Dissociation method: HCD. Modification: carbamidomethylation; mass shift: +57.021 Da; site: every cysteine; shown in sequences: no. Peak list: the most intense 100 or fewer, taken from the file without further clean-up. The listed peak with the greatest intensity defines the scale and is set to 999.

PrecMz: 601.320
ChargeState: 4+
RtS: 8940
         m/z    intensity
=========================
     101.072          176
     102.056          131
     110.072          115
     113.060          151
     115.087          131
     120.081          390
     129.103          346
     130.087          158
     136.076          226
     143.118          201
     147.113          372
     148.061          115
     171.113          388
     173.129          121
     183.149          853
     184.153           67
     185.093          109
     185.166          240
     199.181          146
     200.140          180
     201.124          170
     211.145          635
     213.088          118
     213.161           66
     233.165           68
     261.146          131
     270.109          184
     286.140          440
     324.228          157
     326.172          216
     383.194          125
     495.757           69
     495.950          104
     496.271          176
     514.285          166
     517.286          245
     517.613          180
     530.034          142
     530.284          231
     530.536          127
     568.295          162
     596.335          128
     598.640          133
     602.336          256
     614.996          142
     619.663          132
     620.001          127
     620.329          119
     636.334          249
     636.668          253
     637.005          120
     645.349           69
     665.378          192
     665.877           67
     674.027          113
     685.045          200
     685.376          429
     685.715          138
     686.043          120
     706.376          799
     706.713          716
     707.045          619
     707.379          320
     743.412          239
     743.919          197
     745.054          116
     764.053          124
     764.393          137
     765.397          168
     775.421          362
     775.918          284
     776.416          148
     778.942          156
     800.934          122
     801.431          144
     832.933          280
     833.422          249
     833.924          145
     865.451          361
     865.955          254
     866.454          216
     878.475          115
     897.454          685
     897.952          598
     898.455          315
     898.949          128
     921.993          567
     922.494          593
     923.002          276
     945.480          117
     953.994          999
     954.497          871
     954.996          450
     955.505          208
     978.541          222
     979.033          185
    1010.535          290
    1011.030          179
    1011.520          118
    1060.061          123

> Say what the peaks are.
148.061 = y1 +E; 261.146 = y2 +L; 765.397 = y6; 878.475 = y7 +I; 775.421 = y13²⁺; 517.286 = y13³⁺; 832.933 = y14²⁺ +D; 897.454 = y15²⁺ +E; 598.640 = y15³⁺; 953.994 = y16²⁺ +L; 636.334 = y16³⁺; 1010.535 = y17²⁺ +L; 674.027 = y17³⁺; 706.376 = y18³⁺ +P; 530.034 = y18⁴⁺; 171.113 = b2 +IG; 286.140 = b3 +D; 383.194 = b4 +P; 496.271 = b5 +L; 800.934 = y14-CH4SO²⁺; 865.451 = y15-CH4SO²⁺; 921.993 = y16-CH4SO²⁺; 945.480 = y16-NH3²⁺; 978.541 = y17-CH4SO²⁺; 143.118 = a2; 270.109 = int(GDP); 324.228 = int(PLL); 326.172 = int(DPL); 568.295 = int(PLLED); 102.056 = imm. E; 110.072 = imm. H; 530.284 = y18⁴⁺ isotope; 530.536 = y18⁴⁺ 2nd isotope; 636.668 = y16³⁺ isotope; 637.005 = y16³⁺ 2nd isotope; 706.713 = y18³⁺ isotope; 707.045 = y18³⁺ 2nd isotope; 707.379 = y18³⁺ 3rd isotope; 775.918 = y13²⁺ isotope; 776.416 = y13²⁺ 2nd isotope; 801.431 = y14-CH4SO²⁺ isotope; 865.955 = y15-CH4SO²⁺ isotope; 866.454 = y15-CH4SO²⁺ 2nd isotope; 897.952 = y15²⁺ isotope; 898.455 = y15²⁺ 2nd isotope; 898.949 = y15²⁺ 3rd isotope; 922.494 = y16-CH4SO²⁺ isotope; 923.002 = y16-CH4SO²⁺ 2nd isotope; 954.497 = y16²⁺ isotope; 954.996 = y16²⁺ 2nd isotope; 955.505 = y16²⁺ 3rd isotope; 1011.030 = y17²⁺ isotope

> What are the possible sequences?
IGDPLLEDTRM(ox)GPLINRPHLE (almost certain)